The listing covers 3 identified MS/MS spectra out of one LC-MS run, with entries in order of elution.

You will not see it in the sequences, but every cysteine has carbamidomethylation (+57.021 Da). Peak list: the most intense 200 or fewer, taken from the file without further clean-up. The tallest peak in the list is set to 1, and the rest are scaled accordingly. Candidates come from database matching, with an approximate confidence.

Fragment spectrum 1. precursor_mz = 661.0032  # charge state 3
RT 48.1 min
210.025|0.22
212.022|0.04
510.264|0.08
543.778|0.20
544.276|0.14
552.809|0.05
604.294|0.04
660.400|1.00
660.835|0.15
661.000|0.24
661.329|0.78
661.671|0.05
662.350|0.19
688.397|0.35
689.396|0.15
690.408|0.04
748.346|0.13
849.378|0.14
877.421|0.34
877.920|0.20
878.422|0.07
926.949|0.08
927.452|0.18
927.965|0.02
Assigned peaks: 510.264 (b9 2+), 604.294 (y5), 661.000 (precursor 3+), 748.346 (y7), 877.421 (y16 2+), 877.920 (y16 2+ isotope), 878.422 (y16 2+ 2nd isotope), 926.949 (y17 2+)
Sequence: KVYVRDGSNITGSEQEAK
Confidence: probable, 90%
Elemental formula: C83H137N25O31 | Protein: LPS-assembly lipoprotein LptE (lptE, Q88DN0) | Protein positions: 119-136 | Order not shown by the fragments: Y3-N9, I10-T11, G12-S13, E14-K18

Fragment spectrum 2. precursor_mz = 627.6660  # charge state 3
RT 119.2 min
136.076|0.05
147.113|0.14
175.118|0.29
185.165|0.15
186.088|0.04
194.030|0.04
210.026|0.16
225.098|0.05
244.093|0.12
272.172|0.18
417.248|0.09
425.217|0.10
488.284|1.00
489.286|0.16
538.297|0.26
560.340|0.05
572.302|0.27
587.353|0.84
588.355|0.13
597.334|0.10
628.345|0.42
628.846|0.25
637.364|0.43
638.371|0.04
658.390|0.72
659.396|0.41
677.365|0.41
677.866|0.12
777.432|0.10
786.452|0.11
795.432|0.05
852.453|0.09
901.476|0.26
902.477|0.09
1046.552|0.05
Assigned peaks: 175.118 (y1), 186.088 (int. GQ), 244.093 (int. QD), 417.248 (y3), 425.217 (b4), 488.284 (y4), 489.286 (y4 isotope), 538.297 (b5), 587.353 (y5), 588.355 (y5 isotope), 637.364 (b6), 638.371 (b6 isotope), 658.390 (y6), 659.396 (y6 isotope), 777.432 (b8-H2O), 786.452 (y7), 795.432 (b8), 852.453 (b9), 901.476 (y8), 902.477 (y8 isotope)
Sequence: SSLHLVSAGQDQAVALER
Confidence: secure, 99%
Elemental formula: C79H133N25O28 | Protein: Biotin carboxylase (mccA, Q88FM2) | Protein positions: 503-520 | Order not shown by the fragments: S1-H4, S7-A8, L16-E17

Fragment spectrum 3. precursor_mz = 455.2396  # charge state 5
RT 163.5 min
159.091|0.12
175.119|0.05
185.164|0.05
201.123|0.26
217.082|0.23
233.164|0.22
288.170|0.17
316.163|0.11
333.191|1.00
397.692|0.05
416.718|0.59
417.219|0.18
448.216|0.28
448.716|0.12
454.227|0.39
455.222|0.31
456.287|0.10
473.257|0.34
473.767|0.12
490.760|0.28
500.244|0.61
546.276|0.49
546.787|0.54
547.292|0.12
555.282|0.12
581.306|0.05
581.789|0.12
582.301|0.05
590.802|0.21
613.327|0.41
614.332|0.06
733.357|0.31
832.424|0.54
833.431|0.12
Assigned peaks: 159.091 (W immonium), 217.082 (b2), 316.163 (y2-NH3), 333.191 (y2), 416.718 (y6 2+), 417.219 (y6 2+ isotope), 448.216 (y3), 473.257 (y7 2+), 500.244 (int. VERD), 546.276 (b11-H2O 2+), 546.787 (y8 2+), 547.292 (y8 2+ isotope), 555.282 (b11 2+), 581.789 (b12-H2O 2+), 582.301 (y9 2+), 590.802 (b12 2+), 733.357 (y5), 832.424 (y6), 833.431 (y6 isotope)
Sequence: TDLDKGAHGITAFIVERDWK
Confidence: probable, 90%
Elemental formula: C102H158N28O31 | Protein: Isovaleryl-CoA dehydrogenase, mitochondrial (ivd, Q88FM5) | Protein positions: 177-196 | Order not shown by the fragments: T1-D2, L3-T11, E16-R17, W19-K20

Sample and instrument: Sample source (organism): Pseudomonas putida KT2440. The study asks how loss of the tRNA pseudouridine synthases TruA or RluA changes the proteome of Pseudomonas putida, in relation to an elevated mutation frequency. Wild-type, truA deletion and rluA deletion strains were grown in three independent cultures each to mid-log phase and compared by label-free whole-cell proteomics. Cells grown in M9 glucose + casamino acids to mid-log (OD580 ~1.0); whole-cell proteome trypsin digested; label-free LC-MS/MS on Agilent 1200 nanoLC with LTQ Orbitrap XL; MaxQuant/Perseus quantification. Experimental condition: strain: PaW85 (KT2440 isogenic); material: whole cells; genotype: rluA deletion; medium: M9 glucose + casamino acids; time: mid-log phase. The peptides come from proteins digested with trypsin. MS instrument: LTQ Orbitrap XL.